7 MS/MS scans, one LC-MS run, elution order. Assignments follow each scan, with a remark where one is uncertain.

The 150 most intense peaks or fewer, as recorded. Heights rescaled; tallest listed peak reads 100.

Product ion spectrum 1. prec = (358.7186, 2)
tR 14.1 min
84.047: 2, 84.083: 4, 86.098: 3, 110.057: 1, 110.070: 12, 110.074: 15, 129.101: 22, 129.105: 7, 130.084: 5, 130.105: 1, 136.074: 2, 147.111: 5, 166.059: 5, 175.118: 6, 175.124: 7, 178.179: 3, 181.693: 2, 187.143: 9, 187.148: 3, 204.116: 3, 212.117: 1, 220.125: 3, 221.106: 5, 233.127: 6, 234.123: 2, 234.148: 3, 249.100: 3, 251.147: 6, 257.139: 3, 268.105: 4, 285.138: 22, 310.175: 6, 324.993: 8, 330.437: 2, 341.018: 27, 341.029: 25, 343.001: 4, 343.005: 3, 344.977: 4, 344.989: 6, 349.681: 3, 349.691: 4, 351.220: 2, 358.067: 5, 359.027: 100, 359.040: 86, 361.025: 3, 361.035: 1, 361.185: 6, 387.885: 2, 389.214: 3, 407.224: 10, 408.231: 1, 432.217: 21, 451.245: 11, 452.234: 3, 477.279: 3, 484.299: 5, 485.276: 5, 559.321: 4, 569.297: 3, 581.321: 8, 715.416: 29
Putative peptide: unassigned

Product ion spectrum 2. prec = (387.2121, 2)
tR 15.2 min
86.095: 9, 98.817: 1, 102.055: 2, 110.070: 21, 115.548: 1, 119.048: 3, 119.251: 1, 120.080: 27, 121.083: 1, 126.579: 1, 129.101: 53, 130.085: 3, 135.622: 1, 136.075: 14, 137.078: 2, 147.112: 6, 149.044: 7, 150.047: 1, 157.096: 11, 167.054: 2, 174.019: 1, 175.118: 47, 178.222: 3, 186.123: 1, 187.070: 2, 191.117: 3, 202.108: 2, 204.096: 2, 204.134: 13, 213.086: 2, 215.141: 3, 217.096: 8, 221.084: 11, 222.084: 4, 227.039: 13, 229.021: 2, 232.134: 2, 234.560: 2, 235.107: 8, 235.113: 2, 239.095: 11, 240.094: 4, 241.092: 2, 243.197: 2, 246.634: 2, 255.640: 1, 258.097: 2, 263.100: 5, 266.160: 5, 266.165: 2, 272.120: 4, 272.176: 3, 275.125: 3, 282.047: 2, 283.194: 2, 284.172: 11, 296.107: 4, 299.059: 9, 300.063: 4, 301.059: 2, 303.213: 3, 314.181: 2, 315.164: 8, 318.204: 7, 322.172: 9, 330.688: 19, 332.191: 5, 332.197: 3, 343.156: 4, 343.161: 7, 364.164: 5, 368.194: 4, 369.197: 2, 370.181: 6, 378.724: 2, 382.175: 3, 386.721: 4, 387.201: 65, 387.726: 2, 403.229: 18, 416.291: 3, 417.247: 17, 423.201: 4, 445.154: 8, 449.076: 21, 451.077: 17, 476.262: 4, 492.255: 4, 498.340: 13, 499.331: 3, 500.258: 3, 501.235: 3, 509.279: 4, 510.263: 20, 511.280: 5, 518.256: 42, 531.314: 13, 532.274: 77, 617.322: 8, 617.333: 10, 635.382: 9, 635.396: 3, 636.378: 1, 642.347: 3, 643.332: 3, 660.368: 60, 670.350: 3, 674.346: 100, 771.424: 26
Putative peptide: VGVDAQGK
Match probability: 99%
Alternative assignments: none close
Assigned peaks: 129.101 is a2, 130.085 is y1-NH3, 147.112 is y1, 157.096 is b2, 186.123 is y2-H2O, 204.134 is y2, 314.181 is y3-H2O, 315.164 is y3-NH3, 332.191 is y3, 343.161 is int GVDA, 403.229 is y4, 518.256 is y5, 617.322 is y6, 674.346 is y7

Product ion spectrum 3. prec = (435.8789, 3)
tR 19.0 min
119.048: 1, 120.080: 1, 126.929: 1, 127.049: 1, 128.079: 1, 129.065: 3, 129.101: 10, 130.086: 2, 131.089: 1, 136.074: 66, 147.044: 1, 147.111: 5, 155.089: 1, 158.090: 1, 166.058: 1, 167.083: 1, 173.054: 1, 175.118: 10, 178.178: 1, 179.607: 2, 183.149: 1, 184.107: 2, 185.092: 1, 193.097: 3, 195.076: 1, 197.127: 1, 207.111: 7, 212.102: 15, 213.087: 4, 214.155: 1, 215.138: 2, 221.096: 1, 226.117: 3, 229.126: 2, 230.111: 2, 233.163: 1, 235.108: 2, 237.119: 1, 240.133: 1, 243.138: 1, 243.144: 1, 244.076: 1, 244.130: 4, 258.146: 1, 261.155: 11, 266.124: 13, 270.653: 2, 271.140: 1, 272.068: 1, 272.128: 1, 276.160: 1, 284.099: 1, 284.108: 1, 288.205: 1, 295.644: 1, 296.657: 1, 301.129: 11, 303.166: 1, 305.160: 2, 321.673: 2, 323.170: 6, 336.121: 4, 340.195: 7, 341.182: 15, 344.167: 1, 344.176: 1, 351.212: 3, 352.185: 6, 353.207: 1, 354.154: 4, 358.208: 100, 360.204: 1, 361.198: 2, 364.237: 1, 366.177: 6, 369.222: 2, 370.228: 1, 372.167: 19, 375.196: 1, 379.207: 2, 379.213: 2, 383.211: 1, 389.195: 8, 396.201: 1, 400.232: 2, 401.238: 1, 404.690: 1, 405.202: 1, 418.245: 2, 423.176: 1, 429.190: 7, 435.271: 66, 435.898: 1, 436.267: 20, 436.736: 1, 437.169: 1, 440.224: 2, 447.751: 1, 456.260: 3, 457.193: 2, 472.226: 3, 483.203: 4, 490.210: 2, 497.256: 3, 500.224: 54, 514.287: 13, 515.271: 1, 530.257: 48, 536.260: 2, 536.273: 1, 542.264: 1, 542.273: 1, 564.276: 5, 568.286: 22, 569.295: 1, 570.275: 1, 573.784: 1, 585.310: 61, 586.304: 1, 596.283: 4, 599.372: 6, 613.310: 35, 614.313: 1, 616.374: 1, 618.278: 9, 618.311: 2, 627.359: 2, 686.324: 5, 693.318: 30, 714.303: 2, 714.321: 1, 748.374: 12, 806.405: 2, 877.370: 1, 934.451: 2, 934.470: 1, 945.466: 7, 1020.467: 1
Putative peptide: AYHQIYGDPNK
Match probability: 99%
Alternative assignments: none close
Assigned peaks: 129.101 is y1-H2O, 130.086 is y1-NH3, 131.089 is y1-NH3+i, 136.074 is immonium Y, 147.111 is y1, 173.054 is int GD, 179.607 is y3^2, 184.107 is int PN-CO, 185.092 is int DP-CO, 207.111 is a2, 212.102 is int PN, 213.087 is int DP, 235.108 is b2, 237.119 is y4^2, 243.144 is y2-H2O, 244.130 is y2-NH3, 261.155 is y2, 266.124 is int HQ, 301.129 is int YH, 336.121 is int YGD, 340.195 is y3-H2O, 341.182 is y3-NH3, 344.167 is a3, 354.154 is b3-H2O, 358.208 is y3, 372.167 is b3, 379.207 is int HQI, 429.190 is int YHQ, 472.226 is a4, 483.203 is b4-NH3, 500.224 is b4, 530.257 is y5, 536.260 is y9^2, 542.273 is int YHQI, 585.310 is a5, 596.283 is b5-NH3, 613.310 is b5, 614.313 is b5+i, 693.318 is y6, 806.405 is y7, 934.470 is y8

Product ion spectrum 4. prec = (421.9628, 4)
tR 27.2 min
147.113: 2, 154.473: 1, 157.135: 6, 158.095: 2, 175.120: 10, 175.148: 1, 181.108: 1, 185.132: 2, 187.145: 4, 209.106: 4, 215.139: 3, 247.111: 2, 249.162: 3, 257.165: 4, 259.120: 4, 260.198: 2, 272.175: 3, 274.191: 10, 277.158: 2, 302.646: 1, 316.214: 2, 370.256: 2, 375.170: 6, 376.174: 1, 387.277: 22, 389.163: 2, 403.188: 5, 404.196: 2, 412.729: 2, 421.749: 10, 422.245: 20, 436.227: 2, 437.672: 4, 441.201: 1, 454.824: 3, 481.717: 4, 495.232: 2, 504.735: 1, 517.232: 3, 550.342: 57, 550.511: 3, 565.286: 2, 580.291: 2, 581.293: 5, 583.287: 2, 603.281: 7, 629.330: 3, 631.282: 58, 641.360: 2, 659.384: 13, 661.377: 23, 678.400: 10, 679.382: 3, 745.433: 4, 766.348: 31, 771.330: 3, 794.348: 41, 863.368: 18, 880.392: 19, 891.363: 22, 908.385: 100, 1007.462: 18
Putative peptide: HAGHNNYNVQYLVR
Match probability: 99%
Alternative assignments: none close
Assigned peaks: 158.095 is y1-NH3, 175.120 is y1, 181.108 is a2, 209.106 is b2, 249.162 is int YL-CO, 257.165 is y2-NH3, 259.120 is b5^2, 274.191 is y2, 277.158 is int YL, 387.277 is y3, 389.163 is b7-NH3^2, 403.188 is b4, 404.196 is b4+i, 495.232 is b9-H2O^2, 517.232 is b5, 550.342 is y4, 603.281 is a6, 631.282 is b6, 661.377 is y5-NH3, 678.400 is y5, 766.348 is a7, 794.348 is b7, 880.392 is a8, 891.363 is b8-NH3, 908.385 is b8, 1007.462 is b9

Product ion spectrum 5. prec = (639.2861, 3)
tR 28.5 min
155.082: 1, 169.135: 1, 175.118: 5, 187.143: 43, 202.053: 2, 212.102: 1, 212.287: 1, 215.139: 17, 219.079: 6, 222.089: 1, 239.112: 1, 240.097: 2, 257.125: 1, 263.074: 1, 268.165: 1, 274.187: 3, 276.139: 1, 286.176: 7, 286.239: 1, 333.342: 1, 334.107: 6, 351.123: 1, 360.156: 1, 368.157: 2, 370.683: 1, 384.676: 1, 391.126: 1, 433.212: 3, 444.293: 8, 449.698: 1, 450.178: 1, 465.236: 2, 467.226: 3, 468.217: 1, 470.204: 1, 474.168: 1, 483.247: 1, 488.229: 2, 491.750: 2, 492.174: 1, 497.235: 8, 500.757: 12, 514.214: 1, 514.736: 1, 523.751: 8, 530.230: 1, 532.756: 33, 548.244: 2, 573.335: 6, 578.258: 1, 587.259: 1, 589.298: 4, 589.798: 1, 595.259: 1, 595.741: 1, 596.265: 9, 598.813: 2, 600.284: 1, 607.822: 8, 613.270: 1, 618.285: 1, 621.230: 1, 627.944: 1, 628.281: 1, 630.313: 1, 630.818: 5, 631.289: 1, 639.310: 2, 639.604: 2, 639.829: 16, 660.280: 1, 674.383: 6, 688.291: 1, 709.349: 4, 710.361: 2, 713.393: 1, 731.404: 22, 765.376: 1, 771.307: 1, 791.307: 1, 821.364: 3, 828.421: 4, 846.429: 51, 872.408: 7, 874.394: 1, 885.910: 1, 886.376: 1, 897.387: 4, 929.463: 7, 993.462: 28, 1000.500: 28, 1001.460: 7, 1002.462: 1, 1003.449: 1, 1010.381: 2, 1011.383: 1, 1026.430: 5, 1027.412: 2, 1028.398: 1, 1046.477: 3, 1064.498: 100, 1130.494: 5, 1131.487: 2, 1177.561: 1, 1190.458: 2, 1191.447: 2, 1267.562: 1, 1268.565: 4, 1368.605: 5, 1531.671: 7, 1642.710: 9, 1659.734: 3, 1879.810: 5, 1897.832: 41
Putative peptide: QQQYTHEEYLEYER
Match probability: 99%
Alternative assignments: none close
Assigned peaks: 175.118 is y1, 239.112 is b2-H2O, 240.097 is b2-NH3, 257.125 is b2, 368.157 is b3-NH3, 384.676 is b6-H2O^2, 467.226 is y3, 514.214 is b8-NH3^2, 530.230 is b4-H2O, 548.244 is b4, 578.258 is y4-H2O, 595.259 is b9-H2O^2, 595.741 is b9-NH3^2, 596.265 is y4, 631.289 is b5-H2O, 709.349 is y5, 821.364 is y12-H2O^2, 872.408 is y6, 897.387 is b7-H2O, 1001.460 is y7, 1002.462 is y7+i, 1026.430 is b8-H2O, 1027.412 is b8-NH3, 1130.494 is y8, 1131.487 is y8+i, 1190.458 is b9-NH3, 1267.562 is y9, 1368.605 is y10, 1531.671 is y11, 1642.710 is y12-NH3, 1659.734 is y12

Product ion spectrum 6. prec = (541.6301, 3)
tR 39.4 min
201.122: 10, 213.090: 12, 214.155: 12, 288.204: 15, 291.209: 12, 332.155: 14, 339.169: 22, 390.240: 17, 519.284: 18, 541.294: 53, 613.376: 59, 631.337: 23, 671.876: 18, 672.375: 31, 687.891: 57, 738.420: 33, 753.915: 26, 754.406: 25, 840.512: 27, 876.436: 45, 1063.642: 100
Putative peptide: unknown

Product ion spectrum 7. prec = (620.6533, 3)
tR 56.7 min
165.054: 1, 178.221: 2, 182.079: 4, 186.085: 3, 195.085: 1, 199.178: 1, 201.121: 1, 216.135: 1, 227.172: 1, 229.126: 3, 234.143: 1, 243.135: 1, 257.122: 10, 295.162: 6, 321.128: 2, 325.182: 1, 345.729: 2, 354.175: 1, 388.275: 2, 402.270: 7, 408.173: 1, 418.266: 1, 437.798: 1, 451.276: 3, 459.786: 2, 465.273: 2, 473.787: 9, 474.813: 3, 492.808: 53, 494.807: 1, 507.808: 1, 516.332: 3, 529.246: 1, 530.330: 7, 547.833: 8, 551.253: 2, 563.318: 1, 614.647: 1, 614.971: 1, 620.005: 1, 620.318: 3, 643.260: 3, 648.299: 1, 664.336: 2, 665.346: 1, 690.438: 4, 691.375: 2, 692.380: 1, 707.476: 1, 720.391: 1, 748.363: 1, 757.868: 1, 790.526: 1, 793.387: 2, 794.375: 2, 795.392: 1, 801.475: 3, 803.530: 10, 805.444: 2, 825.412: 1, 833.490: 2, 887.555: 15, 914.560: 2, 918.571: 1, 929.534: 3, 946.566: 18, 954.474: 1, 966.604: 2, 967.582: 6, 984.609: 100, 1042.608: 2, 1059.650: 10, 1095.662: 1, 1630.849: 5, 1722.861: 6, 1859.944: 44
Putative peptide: unidentified

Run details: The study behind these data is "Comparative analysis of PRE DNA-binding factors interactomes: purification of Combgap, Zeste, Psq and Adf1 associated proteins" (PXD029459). The sample analysed here came from Drosophila melanogaster. Affinity purification coupled to mass spectrometry was used to identify proteins associated with four Polycomb Response Element DNA-binding factors (Combgap, Psq, Zeste and Adf1) in Drosophila. Nuclear extracts from S2 cells were immunoprecipitated with polyclonal antibodies against each factor or with non-immune rabbit IgG as a control, each in triplicate. Protease: trypsin. The data come from Orbitrap Fusion Lumos.